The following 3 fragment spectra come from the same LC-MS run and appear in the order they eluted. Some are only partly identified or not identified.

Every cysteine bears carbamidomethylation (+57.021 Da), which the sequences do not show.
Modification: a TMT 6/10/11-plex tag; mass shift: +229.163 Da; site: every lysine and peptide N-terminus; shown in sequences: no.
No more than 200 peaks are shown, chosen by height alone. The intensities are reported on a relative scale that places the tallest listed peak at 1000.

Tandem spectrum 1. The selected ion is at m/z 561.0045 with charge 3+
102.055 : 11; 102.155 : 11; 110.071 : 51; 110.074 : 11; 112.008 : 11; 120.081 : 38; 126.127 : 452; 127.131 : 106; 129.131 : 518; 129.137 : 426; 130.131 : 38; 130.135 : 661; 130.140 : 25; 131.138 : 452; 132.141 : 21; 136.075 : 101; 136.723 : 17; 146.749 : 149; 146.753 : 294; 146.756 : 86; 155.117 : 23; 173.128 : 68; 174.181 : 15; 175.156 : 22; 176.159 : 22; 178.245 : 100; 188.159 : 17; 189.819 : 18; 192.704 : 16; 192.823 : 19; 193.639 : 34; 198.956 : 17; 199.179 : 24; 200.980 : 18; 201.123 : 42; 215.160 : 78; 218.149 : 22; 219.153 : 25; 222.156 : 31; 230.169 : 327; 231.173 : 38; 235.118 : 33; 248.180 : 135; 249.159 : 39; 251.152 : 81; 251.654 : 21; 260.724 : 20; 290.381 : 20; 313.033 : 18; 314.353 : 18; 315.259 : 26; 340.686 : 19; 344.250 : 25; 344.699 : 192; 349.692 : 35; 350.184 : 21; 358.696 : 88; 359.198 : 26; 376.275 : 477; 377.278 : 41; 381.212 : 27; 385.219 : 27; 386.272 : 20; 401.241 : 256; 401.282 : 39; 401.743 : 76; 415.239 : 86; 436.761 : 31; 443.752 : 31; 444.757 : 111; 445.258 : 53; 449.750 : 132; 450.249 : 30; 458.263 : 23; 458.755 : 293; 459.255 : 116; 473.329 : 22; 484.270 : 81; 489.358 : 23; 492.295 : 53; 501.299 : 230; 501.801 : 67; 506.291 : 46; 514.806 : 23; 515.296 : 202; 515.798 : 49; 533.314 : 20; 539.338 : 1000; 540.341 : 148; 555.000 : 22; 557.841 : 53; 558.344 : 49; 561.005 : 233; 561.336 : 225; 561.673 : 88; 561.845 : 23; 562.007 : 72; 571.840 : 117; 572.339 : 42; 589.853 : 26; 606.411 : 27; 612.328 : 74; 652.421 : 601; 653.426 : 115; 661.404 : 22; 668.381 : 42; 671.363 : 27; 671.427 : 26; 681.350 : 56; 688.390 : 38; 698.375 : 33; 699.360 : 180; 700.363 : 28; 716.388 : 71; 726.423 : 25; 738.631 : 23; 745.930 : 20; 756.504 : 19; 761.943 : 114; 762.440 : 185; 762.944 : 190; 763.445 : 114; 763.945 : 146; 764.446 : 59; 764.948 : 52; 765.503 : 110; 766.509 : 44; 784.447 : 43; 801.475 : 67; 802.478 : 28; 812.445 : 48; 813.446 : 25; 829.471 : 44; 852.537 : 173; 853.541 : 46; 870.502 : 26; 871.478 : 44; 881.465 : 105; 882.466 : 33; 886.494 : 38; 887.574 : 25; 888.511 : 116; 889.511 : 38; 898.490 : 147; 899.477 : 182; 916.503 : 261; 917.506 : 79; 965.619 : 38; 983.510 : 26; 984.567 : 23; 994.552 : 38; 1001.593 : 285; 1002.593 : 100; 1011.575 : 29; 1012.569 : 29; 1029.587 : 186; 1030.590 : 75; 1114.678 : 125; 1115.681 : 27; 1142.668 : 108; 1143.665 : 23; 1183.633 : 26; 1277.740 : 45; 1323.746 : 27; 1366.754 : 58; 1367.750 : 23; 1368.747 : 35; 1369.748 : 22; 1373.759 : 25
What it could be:
  RN[Deamidated]QSLSLLYK 99%
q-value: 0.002; Order not fixed by the main ion series: Q3-S4
Peak annotations: y2 (539.34), tag reporter (130.14), y3 (652.42), tag reporter (129.13), y1 (376.28), tag reporter (126.13), tag reporter (131.14), tag reporter (129.14), intact tag (230.17), b6 2+ (458.76), a7 (1001.59), b6 (916.50), int. SLSL (401.24), p 3+ (561.01), b2 (501.30), p 3+ isotope (561.34), b7 2+ (515.30), b7 (1029.59), b6-NH3 (899.48), b4-NH3 (699.36), y5 (852.54), y2 isotope (540.34), b6-H2O (898.49), b6-H2O 2+ (449.75), a8 (1114.68), b8 2+ (571.84), a6 (888.51), b6 2+ isotope (459.26), y3 isotope (653.43), y4 (765.50), b8 (1142.67), tag reporter (127.13), Imm-Y (136.08), a7 isotope (1002.59), b4 2+ (358.70), p 3+ 2nd isotope (561.67), b5 2+ (415.24), b2-NH3 (484.27), b2 2+ (251.15), b6 isotope (917.51), b7 isotope (1030.59), b3-NH3 (612.33), p 3+ 3rd isotope (562.01), b4 (716.39), int. SL-CO (173.13), a5 (801.48), b7 2+ isotope (515.80), b5-NH3 (812.45), b7-H2O 2+ (506.29), y5 isotope (853.54), y4 isotope (766.51), b5 (829.47), int. SL (201.12), b8 2+ isotope (572.34), y1 isotope (377.28), tag reporter (130.13), a6 isotope (889.51), intact tag isotope (231.17), y6 (965.62), a4 (688.39), b4-H2O 2+ (349.69), b1 2+ (193.64), b4-H2O (698.38), b6-H2O 2+ isotope (450.25), b7-NH3 (1012.57), b7-H2O (1011.58), a5 isotope (802.48), b4-NH3 isotope (700.36), a8 isotope (1115.68), b4 2+ isotope (359.20), b5-NH3 isotope (813.45), tag reporter (130.14), b8 isotope (1143.67), p-H2O 3+ (555.00), b4-NH3 2+ (350.18), b2 2+ isotope (251.65), tag reporter isotope (132.14), b1 (386.27)

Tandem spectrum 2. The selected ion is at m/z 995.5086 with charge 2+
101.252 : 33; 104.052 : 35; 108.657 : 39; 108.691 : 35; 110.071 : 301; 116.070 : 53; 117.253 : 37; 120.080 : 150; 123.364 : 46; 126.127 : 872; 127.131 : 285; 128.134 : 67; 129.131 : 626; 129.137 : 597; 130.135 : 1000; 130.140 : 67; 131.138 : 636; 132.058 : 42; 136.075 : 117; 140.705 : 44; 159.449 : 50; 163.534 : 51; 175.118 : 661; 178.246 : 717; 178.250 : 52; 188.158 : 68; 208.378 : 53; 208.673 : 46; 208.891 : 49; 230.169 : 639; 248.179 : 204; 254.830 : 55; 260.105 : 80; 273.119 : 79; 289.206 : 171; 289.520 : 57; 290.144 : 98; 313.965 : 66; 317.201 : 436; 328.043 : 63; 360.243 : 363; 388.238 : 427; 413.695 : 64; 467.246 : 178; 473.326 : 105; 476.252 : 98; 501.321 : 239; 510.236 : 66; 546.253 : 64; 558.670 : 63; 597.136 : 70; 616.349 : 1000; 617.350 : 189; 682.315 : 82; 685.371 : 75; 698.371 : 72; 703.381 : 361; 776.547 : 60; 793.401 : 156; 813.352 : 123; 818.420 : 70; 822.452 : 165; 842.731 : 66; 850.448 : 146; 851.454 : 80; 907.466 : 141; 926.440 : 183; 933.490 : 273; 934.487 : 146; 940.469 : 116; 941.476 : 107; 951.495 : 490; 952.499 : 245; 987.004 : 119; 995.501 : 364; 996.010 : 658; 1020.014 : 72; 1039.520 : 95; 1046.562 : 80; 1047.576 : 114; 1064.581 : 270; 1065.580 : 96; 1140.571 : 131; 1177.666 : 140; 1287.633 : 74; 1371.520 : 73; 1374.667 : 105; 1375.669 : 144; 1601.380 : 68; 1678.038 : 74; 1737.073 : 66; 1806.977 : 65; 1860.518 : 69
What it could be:
  SALDSFTLIMQTYN[Deamidated]R 99%
Order not fixed by the main ion series: Q11-Y13
Peak annotations: tag reporter (130.14), b4 (616.35), tag reporter (126.13), y1 (175.12), p 2+ isotope (996.01), intact tag (230.17), tag reporter (131.14), tag reporter (129.13), tag reporter (129.14), b7 (951.50), b1 (317.20), b2 (388.24), p 2+ (995.50), a2 (360.24), b5 (703.38), tag reporter (127.13), b7-H2O (933.49), b8 (1064.58), b7 isotope (952.50), b3 (501.32), b4 isotope (617.35), y7 (926.44), a1 (289.21), a6 (822.45), Imm-F (120.08), b7-H2O isotope (934.49), b6 (850.45), y11 isotope (1375.67), b9 (1177.67), y9 (1140.57), y6 (813.35), p-NH3 2+ (987.00), Imm-Y (136.08), a3 (473.33), y11 (1374.67), y2 (290.14), b8 isotope (1065.58), y8 (1039.52), y5 (682.32), b8-H2O (1046.56), b6 isotope (851.45), int. MQ (260.11), y2-NH3 (273.12), b5-H2O (685.37), y10 (1287.63), tag reporter (128.13), tag reporter (130.14), Imm-M (104.05)

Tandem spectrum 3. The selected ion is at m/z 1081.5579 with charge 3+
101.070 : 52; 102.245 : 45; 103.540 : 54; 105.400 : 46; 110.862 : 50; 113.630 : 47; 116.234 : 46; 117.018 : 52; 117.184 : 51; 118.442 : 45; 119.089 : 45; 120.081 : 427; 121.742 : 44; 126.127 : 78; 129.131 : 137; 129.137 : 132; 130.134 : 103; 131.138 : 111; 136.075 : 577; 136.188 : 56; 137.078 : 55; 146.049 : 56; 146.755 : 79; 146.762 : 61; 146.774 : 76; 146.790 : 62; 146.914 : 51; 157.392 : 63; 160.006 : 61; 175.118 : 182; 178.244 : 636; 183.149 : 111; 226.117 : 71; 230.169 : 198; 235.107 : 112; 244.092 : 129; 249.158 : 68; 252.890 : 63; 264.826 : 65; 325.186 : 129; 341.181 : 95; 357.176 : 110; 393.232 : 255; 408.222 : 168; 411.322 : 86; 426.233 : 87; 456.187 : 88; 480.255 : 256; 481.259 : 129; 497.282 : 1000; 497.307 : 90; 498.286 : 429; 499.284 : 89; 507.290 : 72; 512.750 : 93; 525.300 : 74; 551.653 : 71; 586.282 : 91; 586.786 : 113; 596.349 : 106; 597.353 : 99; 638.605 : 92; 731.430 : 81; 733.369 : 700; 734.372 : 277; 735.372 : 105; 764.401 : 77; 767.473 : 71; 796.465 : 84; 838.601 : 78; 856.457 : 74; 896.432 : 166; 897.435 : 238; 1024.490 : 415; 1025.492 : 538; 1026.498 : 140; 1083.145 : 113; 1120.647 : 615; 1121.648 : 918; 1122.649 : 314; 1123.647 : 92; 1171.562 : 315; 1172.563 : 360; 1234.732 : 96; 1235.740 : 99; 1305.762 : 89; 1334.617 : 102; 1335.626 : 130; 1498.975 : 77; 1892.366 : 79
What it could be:
  YPQDYQFYIQNFTALPLN[Deamidated]TVVPPQR 80%
  YPQDYQFYIQN[Deamidated]FTALPLNTVVPPQR 5%
Too few site-determining ions to place the modification firmly.
Peak annotations for the leading candidate: y4 (497.28), b4 (733.37), Imm-Y (136.08), y4 isotope (498.29), Imm-F (120.08), b6 (1024.49), b7 isotope (1172.56), b7 (1171.56), b4 isotope (734.37), y4-NH3 (480.26), b1 (393.23), intact tag (230.17), y1 (175.12), b5 (896.43), tag reporter (129.13), tag reporter (129.14), b8 isotope (1335.63), y4-NH3 isotope (481.26), int. QD (244.09), tag reporter (131.14), y5 (596.35), b4 2nd isotope (735.37), tag reporter (130.13), b8 (1334.62), y4 2nd isotope (499.28), y7 (796.47), tag reporter (126.13), int. PQ (226.12), Imm-Y isotope (137.08), Imm-Q (101.07)

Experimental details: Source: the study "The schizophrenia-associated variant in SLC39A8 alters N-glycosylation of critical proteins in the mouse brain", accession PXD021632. The sample was taken from Mus musculus. Sample details: material: cerebral cortex; time: adult; extract: N-glycopeptides (HILIC and multi-lectin enrichment, PNGase F deglycosylated); fraction: 13. The digesting enzyme was trypsin. Instrument = Orbitrap Fusion Lumos; fragmentation = HCD.